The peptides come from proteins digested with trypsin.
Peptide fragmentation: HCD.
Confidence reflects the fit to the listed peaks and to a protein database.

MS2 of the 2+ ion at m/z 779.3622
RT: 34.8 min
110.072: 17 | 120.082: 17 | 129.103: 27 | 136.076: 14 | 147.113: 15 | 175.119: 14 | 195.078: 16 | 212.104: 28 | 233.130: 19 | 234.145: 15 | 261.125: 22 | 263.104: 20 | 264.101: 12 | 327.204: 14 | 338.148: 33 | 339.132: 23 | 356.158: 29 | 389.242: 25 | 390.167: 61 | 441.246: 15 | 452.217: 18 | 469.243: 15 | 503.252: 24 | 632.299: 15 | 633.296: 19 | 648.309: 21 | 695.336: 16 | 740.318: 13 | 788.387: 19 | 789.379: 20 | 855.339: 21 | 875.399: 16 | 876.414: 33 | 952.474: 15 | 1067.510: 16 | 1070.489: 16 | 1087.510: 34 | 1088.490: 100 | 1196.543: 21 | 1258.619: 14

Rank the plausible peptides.
FDVEDEKDIYER - 0.99

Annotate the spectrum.
120.082 (imm. F) | 136.076 (imm. Y) | 175.119 (y1) | 263.104 (b2) | 648.309 (y10²⁺) | 695.336 (y5) | 952.474 (y7) | 1067.510 (y8) | 1196.543 (y9)

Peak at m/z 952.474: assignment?
The signal at m/z 952.474 corresponds to y7, namely the last 7 residues (EKDIYER), charge 1+.

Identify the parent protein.
HSP70 co-chaperone SNL1 (SNL1, P40548), residues 96 to 107.

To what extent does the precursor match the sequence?
Against the calculated m/z of 779.3570, the error is +6.7 ppm.

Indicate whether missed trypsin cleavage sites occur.
Yes, 1; the enzyme did not cut after K7.